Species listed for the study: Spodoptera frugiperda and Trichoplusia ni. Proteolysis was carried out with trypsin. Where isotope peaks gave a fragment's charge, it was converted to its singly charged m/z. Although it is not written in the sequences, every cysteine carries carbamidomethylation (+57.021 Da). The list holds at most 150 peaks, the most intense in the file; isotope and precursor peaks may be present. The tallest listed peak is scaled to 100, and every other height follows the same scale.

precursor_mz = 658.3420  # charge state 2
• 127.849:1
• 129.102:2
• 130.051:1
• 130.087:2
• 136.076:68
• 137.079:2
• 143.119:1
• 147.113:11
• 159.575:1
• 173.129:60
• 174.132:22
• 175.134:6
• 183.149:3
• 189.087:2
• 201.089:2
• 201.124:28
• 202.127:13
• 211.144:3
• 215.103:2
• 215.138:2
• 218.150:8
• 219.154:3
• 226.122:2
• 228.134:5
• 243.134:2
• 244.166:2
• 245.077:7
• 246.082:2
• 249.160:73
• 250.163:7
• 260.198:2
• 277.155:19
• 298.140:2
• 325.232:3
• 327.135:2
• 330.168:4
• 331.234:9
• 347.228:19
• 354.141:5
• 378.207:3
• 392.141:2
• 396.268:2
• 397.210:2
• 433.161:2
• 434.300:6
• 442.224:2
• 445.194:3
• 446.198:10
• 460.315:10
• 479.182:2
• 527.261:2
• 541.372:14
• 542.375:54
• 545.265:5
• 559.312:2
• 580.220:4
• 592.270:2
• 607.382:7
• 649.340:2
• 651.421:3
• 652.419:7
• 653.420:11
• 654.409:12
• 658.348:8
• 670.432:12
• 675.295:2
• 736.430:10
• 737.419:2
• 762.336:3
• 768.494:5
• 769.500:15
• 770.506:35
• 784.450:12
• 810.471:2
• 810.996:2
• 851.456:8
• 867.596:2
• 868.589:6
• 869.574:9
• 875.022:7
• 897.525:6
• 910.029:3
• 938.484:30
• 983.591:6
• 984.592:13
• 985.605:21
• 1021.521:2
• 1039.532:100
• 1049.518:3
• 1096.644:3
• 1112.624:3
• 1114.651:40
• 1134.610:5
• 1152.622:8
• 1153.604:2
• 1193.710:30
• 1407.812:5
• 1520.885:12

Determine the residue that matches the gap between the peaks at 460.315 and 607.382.
The gap equals 147.067 and corresponds to phenylalanine (F), which has a residue mass of 147.068.

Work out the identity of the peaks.
147.113 = y1+, 260.198 = y2+, 347.228 = y3+, 460.315 = y4+, 607.382 = y5+, 736.430 = y6+, 851.456 = y7+, 938.484 = y8+, 1039.532 = y9+, 1152.622 = y10+, 277.155 = b2+, 378.207 = b3+, 129.102 = y1-H2O+, 130.087 = y1-NH3+, 1021.521 = y9-H2O+, 1134.610 = y10-H2O+, 249.160 = a2+, 649.340 = p-H2O++, 658.348 = p++, 433.161 = int. TSDE, 479.182 = int. SDEF, 136.076 = imm. Y, 137.079 = imm. Y 13C, 250.163 = a2+ 13C

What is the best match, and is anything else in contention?
  YLTSDEFISLK: confident

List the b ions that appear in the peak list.
b2 and b3.

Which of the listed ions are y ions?
y1, y2, y3, y4, y5, y6, y7, y8, y9 and y10.

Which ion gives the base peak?
Peak at m/z 1039.532, assigned y9+: the last 9 residues (TSDEFISLK), charge 1+.